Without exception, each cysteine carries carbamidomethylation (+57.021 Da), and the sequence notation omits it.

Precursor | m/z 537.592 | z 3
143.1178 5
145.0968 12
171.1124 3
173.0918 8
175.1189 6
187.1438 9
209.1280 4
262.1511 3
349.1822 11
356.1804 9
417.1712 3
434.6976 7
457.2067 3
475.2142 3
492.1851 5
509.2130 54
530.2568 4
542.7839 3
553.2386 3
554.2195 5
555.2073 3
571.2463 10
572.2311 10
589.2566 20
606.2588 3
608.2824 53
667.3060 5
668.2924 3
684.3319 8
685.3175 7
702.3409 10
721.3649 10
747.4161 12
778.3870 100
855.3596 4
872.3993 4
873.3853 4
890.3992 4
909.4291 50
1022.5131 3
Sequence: TATSNNLMGLVCSSR
Confidence in the match: secure
Formula: C63H111N21O24S2
Matched intensity: 84%
Backbone bonds with an ion: 11 of 14
Protein match: Ankyrin repeat protein nuc-2 (SMACR_06722, A0A8S8ZSB0)
Location: 984-998
Precursor neutral mass: 1609.754 Da
Order taken from the database: T1-A2, T3-N5
Peak assignments:
143.1178 5 int(GL-CO)
145.0968 12 a2
171.1124 3 int(GL)
173.0918 8 b2
175.1189 6 y1
187.1438 9 ?
209.1280 4 ?
262.1511 3 y2
349.1822 11 y3
356.1804 9 ?
417.1712 3 int(TSNN)
434.6976 7 ?
457.2067 3 b5-H2O
475.2142 3 b5
492.1851 5 y4-NH3
509.2130 54 y4
530.2568 4 ?
542.7839 3 ?
553.2386 3 ?
554.2195 5 ?
555.2073 3 ?
571.2463 10 b6-H2O
572.2311 10 b6-NH3
589.2566 20 b6
606.2588 3 ?
608.2824 53 y5
667.3060 5 ?
668.2924 3 ?
684.3319 8 b7-H2O
685.3175 7 b7-NH3
702.3409 10 b7
721.3649 10 y6
747.4161 12 ?
778.3870 100 y7
855.3596 4 ?
872.3993 4 b9-H2O
873.3853 4 ?
890.3992 4 b9
909.4291 50 y8
1022.5131 3 y9

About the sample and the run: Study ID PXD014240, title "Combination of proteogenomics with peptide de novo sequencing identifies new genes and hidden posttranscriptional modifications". The sample was taken from Sordaria macrospora. Sample details: strain: R19027 (wild type); genotype: wild type; genome: PRJNA391581; material: mycelium; time: 7 days; medium: BMM liquid medium; method: trypsin digestion, pH 8. Proteolysis was carried out with trypsin.